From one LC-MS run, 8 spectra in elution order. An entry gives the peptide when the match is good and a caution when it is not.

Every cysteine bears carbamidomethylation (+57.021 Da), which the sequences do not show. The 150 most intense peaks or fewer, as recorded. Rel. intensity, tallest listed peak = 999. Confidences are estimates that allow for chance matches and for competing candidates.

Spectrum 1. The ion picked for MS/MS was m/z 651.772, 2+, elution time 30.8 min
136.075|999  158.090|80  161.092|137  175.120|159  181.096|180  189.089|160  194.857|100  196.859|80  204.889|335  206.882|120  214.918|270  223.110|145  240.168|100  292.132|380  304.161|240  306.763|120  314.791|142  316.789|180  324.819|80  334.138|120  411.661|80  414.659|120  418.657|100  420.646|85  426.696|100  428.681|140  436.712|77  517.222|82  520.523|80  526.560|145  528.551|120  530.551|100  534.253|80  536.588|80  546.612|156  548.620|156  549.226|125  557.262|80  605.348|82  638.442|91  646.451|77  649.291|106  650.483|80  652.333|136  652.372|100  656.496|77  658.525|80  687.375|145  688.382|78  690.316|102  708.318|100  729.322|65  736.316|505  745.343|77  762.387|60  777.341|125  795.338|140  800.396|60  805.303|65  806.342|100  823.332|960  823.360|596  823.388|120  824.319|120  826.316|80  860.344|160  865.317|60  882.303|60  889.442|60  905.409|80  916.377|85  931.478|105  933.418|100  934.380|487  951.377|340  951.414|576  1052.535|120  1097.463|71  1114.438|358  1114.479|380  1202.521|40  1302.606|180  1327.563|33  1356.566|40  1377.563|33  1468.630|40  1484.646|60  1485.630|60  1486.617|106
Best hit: TSYQSSS(fo)TEER
Probability correct: 0.70
Competing matches: TSYQSS(fo)STEER (0.10)
The site of the modification is ambiguous.
Identified fragments (first sequence): 136.075 (Imm-Y) | 823.332 (y7) | 951.414 (y8) | 736.316 (y6) | 934.380 (y8-NH3) | 1114.479 (y9) | 304.161 (y2) | 189.089 (b2) | 175.120 (y1) | 161.092 (a2) | 549.226 (b5-H2O) | 334.138 (b3-H2O) | 649.291 (y5) | 517.222 (y4-NH3) | 158.090 (y1-NH3) | 534.253 (y4) | 1097.463 (y9-NH3)

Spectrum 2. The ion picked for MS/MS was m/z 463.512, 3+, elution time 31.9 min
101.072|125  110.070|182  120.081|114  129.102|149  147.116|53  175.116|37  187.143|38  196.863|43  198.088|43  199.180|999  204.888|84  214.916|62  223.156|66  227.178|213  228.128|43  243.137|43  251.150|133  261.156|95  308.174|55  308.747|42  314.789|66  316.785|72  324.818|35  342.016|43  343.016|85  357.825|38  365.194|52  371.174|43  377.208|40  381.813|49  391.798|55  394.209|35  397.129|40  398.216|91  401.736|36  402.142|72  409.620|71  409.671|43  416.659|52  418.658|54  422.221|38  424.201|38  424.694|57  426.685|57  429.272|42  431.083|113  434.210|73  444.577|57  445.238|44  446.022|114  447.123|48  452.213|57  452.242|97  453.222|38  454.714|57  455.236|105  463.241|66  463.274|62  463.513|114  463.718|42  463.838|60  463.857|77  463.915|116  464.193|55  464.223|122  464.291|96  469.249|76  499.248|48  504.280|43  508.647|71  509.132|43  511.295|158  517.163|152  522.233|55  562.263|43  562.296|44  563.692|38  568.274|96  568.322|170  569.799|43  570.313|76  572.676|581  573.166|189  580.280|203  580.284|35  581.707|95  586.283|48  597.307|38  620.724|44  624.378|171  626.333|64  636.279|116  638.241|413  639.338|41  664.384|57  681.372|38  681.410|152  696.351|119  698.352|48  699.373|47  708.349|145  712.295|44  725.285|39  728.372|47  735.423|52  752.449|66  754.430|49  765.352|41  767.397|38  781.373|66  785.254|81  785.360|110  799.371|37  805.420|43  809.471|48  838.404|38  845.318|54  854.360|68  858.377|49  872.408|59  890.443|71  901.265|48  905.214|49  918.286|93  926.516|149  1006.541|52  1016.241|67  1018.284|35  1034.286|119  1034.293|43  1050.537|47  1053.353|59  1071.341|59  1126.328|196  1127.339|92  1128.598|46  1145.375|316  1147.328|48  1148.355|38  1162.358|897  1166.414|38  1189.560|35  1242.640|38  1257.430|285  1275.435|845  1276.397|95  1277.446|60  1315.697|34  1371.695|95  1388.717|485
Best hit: LIEDDENSQCK plus a calcium ion in place of two protons (+37.947 Da), site not determined
Probability correct: 0.90
Competing matches: n/a
Identified fragments: 199.180 (a2) | 1162.358 (y9) | 1275.435 (y10) | 572.676 (y9-H2O^2) | 1257.430 (y10-H2O) | 227.178 (b2) | 573.166 (y9-NH3^2) | 517.163 (y8^2) | 129.102 (y1-H2O) | 101.072 (Imm-Q) | 636.279 (y5) | 463.513 (parent^3) | 918.286 (y7) | 785.254 (y6-H2O) | 402.142 (y6^2) | 508.647 (y8-NH3^2) | 522.233 (y4) | 901.265 (y7-NH3) | 586.283 (b5)

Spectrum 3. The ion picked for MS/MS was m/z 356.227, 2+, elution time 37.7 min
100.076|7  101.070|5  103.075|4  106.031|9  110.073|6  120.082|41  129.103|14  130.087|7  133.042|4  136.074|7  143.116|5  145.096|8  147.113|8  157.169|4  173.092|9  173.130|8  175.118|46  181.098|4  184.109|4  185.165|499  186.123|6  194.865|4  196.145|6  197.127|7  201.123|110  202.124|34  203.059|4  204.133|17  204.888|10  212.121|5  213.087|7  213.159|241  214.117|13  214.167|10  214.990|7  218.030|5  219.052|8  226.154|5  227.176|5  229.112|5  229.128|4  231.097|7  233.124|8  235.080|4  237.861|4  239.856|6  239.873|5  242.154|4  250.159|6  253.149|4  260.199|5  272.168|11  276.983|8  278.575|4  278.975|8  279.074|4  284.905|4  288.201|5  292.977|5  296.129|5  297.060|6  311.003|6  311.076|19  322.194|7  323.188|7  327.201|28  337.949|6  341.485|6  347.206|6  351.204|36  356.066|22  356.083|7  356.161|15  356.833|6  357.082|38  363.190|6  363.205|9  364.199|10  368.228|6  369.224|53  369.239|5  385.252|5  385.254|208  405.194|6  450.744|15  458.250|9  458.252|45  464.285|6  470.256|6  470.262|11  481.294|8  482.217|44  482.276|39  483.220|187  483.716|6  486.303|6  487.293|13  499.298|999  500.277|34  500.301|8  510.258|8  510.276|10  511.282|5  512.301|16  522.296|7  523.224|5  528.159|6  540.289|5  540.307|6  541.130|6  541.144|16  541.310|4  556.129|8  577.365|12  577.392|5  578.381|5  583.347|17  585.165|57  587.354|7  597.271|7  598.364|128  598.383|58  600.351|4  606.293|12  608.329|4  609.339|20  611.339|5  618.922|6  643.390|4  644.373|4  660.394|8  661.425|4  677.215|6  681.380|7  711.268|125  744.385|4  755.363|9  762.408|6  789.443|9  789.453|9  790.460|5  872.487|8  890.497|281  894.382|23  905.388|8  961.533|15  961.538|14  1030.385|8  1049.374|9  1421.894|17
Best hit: VLGAVPR
Probability correct: 0.65
Competing matches: n/a
Identified fragments: 499.298 (y5) | 185.165 (a2) | 213.159 (b2) | 175.118 (y1) | 482.276 (y5-NH3) | 272.168 (y2) | 500.301 (y5 13C) | 197.127 (int VP)

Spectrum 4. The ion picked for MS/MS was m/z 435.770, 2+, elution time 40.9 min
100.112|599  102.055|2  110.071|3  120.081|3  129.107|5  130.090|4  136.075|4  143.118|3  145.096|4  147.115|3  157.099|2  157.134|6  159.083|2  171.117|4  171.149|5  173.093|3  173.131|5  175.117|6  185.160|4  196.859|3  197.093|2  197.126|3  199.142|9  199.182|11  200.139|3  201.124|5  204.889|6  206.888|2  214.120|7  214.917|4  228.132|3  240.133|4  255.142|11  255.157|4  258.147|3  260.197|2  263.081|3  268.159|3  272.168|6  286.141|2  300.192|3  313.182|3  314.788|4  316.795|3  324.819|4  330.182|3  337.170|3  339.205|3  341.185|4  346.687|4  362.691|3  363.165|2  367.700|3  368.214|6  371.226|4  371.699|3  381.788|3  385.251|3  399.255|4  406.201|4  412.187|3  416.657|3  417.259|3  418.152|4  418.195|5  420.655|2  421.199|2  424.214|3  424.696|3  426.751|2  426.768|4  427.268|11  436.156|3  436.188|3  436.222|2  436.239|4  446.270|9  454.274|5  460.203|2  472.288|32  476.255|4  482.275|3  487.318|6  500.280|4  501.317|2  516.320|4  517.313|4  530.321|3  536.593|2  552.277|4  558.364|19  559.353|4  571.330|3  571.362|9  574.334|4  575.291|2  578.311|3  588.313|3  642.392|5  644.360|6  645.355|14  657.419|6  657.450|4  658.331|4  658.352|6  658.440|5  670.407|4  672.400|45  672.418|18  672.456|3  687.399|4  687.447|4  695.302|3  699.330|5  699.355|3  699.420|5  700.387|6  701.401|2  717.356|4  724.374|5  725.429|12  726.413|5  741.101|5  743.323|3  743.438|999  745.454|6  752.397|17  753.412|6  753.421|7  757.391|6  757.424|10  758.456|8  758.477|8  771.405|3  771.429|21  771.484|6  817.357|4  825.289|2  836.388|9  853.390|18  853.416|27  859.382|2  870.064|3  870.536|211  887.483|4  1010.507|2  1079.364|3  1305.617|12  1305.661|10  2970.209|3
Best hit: VNVAGVALK
Probability correct: 0.50
Competing matches: n/a
Identified fragments: 870.536 (parent) | 558.364 (y6) | 427.268 (parent-NH3^2) | 214.120 (b2) | 487.318 (y5) | 771.484 (y8) | 657.419 (y7) | 426.768 (parent-H2O^2) | 147.115 (y1) | 424.214 (b5-NH3) | 313.182 (b3) | 197.093 (b2-NH3) | 260.197 (y2)

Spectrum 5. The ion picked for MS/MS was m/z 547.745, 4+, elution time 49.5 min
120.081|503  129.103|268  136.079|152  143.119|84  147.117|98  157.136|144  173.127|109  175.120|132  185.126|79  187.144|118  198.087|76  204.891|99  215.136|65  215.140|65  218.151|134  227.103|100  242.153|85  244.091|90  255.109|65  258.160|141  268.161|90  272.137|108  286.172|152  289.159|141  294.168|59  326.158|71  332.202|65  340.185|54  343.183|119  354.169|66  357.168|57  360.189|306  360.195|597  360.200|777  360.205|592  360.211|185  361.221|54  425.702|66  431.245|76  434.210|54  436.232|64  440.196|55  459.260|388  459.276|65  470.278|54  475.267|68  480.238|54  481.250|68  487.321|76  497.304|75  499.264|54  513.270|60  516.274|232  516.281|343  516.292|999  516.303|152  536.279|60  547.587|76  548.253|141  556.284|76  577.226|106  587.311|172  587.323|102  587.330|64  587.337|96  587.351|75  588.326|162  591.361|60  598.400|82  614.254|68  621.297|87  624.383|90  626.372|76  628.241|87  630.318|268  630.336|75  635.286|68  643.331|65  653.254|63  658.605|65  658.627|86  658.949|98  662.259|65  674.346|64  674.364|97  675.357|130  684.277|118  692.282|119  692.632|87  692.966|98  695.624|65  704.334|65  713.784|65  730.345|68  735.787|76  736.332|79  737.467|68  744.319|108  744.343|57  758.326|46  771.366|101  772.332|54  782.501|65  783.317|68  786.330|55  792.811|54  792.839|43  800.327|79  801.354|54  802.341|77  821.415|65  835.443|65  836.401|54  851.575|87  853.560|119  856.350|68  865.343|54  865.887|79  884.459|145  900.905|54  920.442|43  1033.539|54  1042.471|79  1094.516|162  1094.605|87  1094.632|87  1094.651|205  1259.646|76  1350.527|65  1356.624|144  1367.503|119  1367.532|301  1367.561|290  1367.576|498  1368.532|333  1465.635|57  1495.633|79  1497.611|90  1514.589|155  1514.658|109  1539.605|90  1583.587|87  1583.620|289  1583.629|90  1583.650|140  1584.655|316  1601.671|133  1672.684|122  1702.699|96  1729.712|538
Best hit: LTGFHETSNINDFSAGVANR and a calcium ion in place of two protons (+37.947 Da), position not fixed by the fragments
Probability correct: 0.90
Competing matches: n/a
Identified fragments: 516.292 (y5) | 360.200 (y3) | 1729.712 (b16) | 120.081 (Imm-F) | 459.260 (y4) | 1584.655 (b14-NH3) | 1367.561 (b12) | 630.318 (y12-H2O^2) | 289.159 (y2) | 1583.650 (b14-H2O) | 1601.671 (b14) | 175.120 (y1) | 1672.684 (b15) | 187.144 (a2) | 684.277 (b12^2) | 272.137 (y2-NH3) | 587.323 (y6) | 674.364 (y7) | 1497.611 (b13-NH3) | 658.627 (y18^3) | 556.284 (b5) | 856.350 (b16-H2O^2) | 821.415 (y8) | 215.140 (b2) | 1350.527 (b12-NH3) | 294.168 (y6^2) | 499.264 (y5-NH3) | 792.811 (b14-NH3^2)

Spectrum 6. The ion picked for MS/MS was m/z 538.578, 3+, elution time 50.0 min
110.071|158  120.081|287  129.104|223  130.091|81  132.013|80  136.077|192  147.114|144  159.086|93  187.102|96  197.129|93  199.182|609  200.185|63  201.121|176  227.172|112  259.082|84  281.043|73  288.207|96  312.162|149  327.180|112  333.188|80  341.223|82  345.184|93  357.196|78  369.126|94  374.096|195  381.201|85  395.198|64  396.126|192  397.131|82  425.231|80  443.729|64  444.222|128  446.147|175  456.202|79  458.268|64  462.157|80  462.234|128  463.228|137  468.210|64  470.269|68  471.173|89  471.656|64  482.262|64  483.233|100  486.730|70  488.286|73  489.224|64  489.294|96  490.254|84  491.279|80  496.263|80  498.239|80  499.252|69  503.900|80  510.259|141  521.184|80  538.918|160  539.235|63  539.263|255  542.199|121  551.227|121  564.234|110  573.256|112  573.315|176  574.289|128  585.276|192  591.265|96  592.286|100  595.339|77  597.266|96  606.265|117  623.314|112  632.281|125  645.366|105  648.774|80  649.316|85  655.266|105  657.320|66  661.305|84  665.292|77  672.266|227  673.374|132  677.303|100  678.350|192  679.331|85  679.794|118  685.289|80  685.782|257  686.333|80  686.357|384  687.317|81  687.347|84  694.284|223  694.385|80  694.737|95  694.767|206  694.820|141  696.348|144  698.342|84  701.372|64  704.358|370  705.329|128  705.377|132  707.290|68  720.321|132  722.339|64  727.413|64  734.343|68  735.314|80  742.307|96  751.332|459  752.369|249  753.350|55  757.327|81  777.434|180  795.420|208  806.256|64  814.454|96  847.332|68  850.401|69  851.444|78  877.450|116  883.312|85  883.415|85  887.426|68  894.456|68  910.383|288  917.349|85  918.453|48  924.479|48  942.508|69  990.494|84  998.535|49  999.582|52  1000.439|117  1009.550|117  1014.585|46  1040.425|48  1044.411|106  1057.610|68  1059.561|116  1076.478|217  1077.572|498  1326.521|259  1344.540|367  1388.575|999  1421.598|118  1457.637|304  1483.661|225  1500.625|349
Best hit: ILGADTSVDLEETGR with a calcium ion in place of two protons (+37.947 Da) (unlocalised)
Probability correct: 0.40
Competing matches: n/a
Identified fragments: 199.182 (a2) | 686.357 (y6-H2O) | 704.358 (y6) | 1500.625 (y14) | 910.383 (b9) | 685.782 (y13-NH3^2) | 694.284 (y13^2) | 444.222 (y4-H2O) | 462.234 (y4) | 1421.598 (b14-H2O) | 573.256 (y5-H2O) | 227.172 (b2) | 591.265 (y5) | 742.307 (y14-NH3^2) | 687.317 (y6-NH3) | 685.289 (y13-H2O^2) | 333.188 (y3) | 200.185 (a2 13C) | 918.453 (y8)

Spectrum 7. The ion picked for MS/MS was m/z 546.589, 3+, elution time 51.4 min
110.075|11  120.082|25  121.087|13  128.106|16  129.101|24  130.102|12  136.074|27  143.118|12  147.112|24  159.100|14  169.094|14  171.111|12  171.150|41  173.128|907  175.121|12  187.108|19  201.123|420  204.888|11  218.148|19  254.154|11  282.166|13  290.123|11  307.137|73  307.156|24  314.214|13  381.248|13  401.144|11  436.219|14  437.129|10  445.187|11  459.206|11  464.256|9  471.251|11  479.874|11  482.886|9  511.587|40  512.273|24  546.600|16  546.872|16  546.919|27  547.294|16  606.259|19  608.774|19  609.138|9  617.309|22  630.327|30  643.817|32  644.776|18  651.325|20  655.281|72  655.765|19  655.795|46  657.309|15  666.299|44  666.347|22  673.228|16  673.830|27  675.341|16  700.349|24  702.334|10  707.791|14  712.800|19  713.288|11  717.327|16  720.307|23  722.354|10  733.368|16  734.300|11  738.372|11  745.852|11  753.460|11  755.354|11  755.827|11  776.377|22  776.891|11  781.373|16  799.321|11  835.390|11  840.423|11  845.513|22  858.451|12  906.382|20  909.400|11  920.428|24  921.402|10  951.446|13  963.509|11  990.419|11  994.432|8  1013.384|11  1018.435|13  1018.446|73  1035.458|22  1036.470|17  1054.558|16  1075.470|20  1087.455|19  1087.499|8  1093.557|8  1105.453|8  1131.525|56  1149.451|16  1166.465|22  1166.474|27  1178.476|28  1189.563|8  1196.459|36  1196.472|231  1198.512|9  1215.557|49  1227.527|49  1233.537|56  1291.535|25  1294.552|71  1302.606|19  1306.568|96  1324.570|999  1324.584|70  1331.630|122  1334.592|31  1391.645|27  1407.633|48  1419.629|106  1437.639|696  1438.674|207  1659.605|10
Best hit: no reliable match

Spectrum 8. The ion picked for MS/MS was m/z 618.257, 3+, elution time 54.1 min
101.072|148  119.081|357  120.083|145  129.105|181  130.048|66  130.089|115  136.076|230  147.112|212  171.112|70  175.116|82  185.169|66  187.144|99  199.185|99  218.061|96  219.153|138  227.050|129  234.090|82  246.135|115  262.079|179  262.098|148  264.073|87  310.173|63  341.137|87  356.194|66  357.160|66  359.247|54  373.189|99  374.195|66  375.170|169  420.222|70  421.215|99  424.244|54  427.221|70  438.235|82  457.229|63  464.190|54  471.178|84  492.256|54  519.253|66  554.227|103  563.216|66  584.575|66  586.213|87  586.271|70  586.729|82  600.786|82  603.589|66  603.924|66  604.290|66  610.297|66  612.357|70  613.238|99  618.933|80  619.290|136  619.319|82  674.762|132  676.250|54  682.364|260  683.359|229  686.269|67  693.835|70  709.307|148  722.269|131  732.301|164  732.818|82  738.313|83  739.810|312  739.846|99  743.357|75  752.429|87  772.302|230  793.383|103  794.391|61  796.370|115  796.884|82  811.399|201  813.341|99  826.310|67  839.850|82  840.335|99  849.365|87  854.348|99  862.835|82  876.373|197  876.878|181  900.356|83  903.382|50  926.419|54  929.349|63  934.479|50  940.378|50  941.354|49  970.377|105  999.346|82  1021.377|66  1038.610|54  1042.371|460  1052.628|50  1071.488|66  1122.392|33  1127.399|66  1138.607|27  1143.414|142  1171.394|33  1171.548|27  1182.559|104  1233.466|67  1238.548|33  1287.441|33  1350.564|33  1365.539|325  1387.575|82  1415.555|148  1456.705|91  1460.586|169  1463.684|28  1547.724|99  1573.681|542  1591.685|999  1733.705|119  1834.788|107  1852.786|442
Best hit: TCLLNETGDEPFQYK and a calcium ion in place of two protons (+37.947 Da), position not fixed by the fragments
Probability correct: 0.90
Competing matches: n/a
Identified fragments: 1591.685 (y13) | 1573.681 (y13-H2O) | 1042.371 (b9) | 1365.539 (y11) | 739.810 (y12^2) | 682.364 (y5) | 136.076 (Imm-Y) | 147.112 (y1) | 811.399 (y6) | 876.373 (y14^2) | 876.878 (y14^2 13C) | 375.170 (b3) | 1460.586 (y12-H2O) | 101.072 (Imm-Q) | 1415.555 (b12) | 120.083 (Imm-F) | 674.762 (y11-NH3^2) | 1733.705 (y14-H2O) | 130.089 (y1-NH3) | 793.383 (y6-H2O) | 373.189 (int PFQ) | 421.215 (y3-NH3) | 234.090 (a2) | 438.235 (y3) | 420.222 (y3-H2O) | 1233.466 (y10-H2O) | 357.160 (b3-H2O) | 310.173 (y2) | 794.391 (y6-H2O 13C) | 926.419 (y7)

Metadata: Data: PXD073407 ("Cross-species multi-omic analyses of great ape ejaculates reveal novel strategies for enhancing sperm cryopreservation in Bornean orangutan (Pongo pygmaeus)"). The study covers Pan troglodytes and Pongo pygmaeus. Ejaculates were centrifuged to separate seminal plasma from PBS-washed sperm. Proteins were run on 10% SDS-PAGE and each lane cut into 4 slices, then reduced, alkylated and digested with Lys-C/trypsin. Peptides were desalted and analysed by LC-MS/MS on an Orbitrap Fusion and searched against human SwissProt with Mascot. Sample conditions: material: sperm cells. The peptides come from proteins digested with trypsin. The instrument in this experiment was Orbitrap Fusion.